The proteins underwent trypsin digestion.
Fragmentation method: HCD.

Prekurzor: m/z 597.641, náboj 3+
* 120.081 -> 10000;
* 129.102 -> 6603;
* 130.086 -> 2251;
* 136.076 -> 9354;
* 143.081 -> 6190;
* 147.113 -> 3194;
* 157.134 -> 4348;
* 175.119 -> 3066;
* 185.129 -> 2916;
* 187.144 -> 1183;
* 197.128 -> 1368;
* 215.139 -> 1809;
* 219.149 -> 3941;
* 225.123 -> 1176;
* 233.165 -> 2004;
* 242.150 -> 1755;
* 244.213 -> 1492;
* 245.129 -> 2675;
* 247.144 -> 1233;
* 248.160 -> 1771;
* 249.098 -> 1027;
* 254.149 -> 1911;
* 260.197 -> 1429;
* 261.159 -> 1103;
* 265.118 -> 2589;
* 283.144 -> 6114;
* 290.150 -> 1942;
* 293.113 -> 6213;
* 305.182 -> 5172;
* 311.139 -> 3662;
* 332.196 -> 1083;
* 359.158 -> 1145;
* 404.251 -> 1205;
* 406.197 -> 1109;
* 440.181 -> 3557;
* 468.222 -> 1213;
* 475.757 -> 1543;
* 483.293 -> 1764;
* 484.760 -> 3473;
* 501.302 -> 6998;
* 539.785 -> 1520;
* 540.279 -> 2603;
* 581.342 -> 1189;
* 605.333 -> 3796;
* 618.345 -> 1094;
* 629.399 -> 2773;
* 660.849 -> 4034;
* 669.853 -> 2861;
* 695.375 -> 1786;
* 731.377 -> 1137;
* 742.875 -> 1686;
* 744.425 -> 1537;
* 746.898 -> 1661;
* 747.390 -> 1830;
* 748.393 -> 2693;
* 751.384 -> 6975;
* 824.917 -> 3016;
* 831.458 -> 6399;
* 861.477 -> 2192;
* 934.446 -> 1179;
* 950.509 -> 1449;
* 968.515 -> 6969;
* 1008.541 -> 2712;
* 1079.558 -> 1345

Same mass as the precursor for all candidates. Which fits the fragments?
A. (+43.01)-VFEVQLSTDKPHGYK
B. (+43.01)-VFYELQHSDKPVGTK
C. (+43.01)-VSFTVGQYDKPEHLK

It is B, (+43.01)-VFYELQHSDKPVGTK.

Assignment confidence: 99%
Interpreted peaks:
Imm-F: 120.08
y1-18: 129.10
y1-17: 130.09
Imm-Y: 136.08
b1: 143.08
y1: 147.11
internal PV: 197.13
y5-18^2: 242.15
y2: 248.16
internal PVG: 254.15
internal YE-28: 265.12
internal FY-28: 283.14
b2: 290.15
internal YE: 293.11
y3: 305.18
internal FY: 311.14
y4: 404.25
internal YEL: 406.20
internal FYE: 440.18
internal HSDK: 468.22
y9-18^2: 475.76
y5-18: 483.29
y9^2: 484.76
y5: 501.30
y10-18^2: 539.79
y10-17^2: 540.28
y11^2: 605.33
y6: 629.40
y12-18^2: 660.85
y12^2: 669.85
y13-17^2: 742.88
y7: 744.43
y13^2: 751.38
y14^2: 824.92
y8: 831.46
y9-18: 950.51
y9: 968.52